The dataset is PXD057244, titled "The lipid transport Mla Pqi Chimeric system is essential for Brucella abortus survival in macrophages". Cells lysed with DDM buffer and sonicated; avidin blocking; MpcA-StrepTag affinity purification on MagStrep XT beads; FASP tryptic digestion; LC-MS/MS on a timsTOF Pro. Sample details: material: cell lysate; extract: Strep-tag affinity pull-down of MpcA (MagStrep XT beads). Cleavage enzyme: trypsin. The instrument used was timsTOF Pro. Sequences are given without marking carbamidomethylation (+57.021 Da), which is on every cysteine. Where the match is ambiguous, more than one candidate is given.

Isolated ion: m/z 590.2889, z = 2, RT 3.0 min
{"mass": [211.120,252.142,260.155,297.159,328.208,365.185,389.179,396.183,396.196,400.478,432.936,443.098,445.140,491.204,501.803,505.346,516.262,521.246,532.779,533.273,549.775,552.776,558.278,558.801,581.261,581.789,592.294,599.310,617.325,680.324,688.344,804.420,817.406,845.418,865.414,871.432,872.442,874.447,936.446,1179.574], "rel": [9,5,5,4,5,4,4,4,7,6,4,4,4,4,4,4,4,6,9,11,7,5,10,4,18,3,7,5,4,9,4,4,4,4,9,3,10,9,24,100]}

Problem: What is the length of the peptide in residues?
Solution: A total of 11 residues.

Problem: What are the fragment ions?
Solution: 297.159 is b3-H2O | 365.185 is y3 | 396.183 is y7-NH3^2+ | 532.779 is y10^2+ | 581.261 is y5 | 599.310 is b6 | 680.324 is y6 | 865.414 is y8 | 872.442 is y9-CH4SO | 936.446 is y9 | 1179.574 is precursor

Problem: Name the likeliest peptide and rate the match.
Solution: DKAGQVTDM[Oxidation]AK, 99%

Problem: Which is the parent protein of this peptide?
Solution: Tellurite resistance TerB family protein (BruAb1_0886, Q57DN3), residues 25 to 35.